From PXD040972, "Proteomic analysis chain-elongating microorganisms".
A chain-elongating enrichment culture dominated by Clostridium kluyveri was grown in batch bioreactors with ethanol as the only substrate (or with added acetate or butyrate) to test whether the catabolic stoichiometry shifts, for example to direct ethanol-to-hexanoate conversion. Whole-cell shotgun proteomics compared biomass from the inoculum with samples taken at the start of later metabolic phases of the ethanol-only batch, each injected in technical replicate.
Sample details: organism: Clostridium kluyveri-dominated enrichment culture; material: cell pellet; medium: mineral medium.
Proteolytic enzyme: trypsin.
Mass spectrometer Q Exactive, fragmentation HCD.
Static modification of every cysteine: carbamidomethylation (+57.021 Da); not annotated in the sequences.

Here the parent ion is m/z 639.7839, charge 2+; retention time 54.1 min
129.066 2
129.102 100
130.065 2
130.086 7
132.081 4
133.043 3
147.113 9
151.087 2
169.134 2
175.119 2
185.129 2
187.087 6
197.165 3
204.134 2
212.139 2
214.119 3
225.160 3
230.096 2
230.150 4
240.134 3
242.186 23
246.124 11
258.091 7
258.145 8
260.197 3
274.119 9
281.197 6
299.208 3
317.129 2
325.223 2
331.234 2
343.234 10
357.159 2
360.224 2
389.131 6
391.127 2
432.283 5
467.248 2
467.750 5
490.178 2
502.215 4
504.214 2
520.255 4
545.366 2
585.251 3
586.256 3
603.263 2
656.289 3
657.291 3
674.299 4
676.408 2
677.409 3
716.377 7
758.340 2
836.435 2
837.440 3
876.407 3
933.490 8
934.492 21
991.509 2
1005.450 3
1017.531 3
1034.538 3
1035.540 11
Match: SWECPVCGVGK, 90%
Calculated monoisotopic mass: 1277.5533 Da; Matched intensity: 42%; Bond coverage: 7 of 10; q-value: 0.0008
Fragment matches:
129.066 2 ?
129.102 100 y1-H2O
130.065 2 ?
130.086 7 y1-NH3
132.081 4 ?
133.043 3 immonium C(cam)
147.113 9 y1
151.087 2 ?
169.134 2 ?
175.119 2 ?
185.129 2 ?
187.087 6 ?
197.165 3 ?
204.134 2 y2
212.139 2 ?
214.119 3 ?
225.160 3 ?
230.096 2 ?
230.150 4 ?
240.134 3 ?
242.186 23 ?
246.124 11 a2
258.091 7 ?
258.145 8 ?
260.197 3 ?
274.119 9 b2
281.197 6 ?
299.208 3 ?
317.129 2 ?
325.223 2 ?
331.234 2 ?
343.234 10 ?
357.159 2 ?
360.224 2 y4
389.131 6 ?
391.127 2 ?
432.283 5 ?
467.248 2 ?
467.750 5 ?
490.178 2 ?
502.215 4 ?
504.214 2 ?
520.255 4 y5
545.366 2 ?
585.251 3 ?
586.256 3 ?
603.263 2 ?
656.289 3 ?
657.291 3 ?
674.299 4 ?
676.408 2 ?
677.409 3 ?
716.377 7 y7
758.340 2 ?
836.435 2 ?
837.440 3 ?
876.407 3 y8
933.490 8 ?
934.492 21 ?
991.509 2 ?
1005.450 3 y9
1017.531 3 ?
1034.538 3 ?
1035.540 11 ?
Likely also present: IKTPCMLTAIK, charge 2, m/z 638.36; its peaks: 242.186: b2, 260.197: y2, 331.234: y3, 343.234: b3, 432.283: y4, 545.366: y5, 676.408: y6, 836.435: y7, 933.490: y8, 1034.538: y9